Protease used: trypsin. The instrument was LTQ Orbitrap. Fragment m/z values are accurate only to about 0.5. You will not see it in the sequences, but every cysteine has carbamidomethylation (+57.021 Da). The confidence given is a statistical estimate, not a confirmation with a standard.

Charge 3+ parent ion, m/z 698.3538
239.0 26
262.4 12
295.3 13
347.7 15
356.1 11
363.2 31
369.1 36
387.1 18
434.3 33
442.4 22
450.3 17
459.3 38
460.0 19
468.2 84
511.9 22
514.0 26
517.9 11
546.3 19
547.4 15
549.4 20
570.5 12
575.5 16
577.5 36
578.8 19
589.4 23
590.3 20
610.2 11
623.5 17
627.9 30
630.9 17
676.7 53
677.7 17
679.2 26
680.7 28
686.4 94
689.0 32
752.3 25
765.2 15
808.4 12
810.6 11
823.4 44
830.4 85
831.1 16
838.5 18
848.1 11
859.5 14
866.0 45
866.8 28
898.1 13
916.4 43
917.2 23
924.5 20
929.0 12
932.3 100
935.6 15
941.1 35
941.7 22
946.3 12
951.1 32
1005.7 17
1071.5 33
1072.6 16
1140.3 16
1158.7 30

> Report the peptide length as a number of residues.
It contains 20 residues.

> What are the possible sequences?
VIPPPS(+79.97)PGVFSPGSFLATSR 99%

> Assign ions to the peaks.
{"262.4": "y(2)", "363.2": "y(3)", "434.3": "y(4)", "838.5": "y(8)", "935.6": "y(9)", "468.2": "y(9)²⁺", "511.9": "y(10)²⁺", "941.1": "y(18)²⁺", "924.5": "b(9)", "1071.5": "b(10)", "1158.7": "b(11)", "830.4": "b(16)²⁺", "866.0": "b(17)²⁺", "916.4": "b(18)²⁺", "951.1": "b(19)-H2O²⁺", "1072.6": "b(10) iso1"}